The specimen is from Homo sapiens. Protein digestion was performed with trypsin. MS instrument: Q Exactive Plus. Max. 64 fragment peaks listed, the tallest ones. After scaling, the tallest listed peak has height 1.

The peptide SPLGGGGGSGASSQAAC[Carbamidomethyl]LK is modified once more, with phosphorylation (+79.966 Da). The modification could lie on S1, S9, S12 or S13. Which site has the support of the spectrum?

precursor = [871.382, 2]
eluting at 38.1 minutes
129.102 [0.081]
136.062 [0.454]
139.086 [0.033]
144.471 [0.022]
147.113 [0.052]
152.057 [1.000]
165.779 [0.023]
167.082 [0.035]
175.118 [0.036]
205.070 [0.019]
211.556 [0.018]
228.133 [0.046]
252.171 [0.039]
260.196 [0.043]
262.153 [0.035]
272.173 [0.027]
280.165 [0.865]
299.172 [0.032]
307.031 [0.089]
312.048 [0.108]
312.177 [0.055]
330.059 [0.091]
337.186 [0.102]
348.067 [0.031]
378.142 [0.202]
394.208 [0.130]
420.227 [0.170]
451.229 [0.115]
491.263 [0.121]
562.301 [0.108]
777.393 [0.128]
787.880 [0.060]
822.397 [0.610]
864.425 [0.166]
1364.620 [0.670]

Modified at S1: S[Phospho]PLGGGGGSGASSQAAC[Carbamidomethyl]LK. The assignment to S1 agrees with b3 at 378.142, y18^2 at 787.880 and y16 at 1364.620, while the assignment to S9 does not. b3 at 378.142, y8 at 864.425 and y16 at 1364.620 can be matched with the modification on S1, but not with it on S12. The signal assigned to b3 at 378.142, y8 at 864.425 and y16 at 1364.620 is compatible with S1 and not with S13.

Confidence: 99%
Ion assignments: {"b3-98": 280.17, "y16": 1364.62, "parent-98^2": 822.40, "b3": 378.14, "y3": 420.23, "y8": 864.43, "b5-98": 394.21, "y7": 777.39, "y4": 491.26, "b6-98": 451.23, "y5": 562.30, "b4-98": 337.19, "y1-18": 129.10, "y18^2": 787.88, "y1": 147.11, "LGG internal": 228.13, "y2": 260.20, "b2-98": 167.08}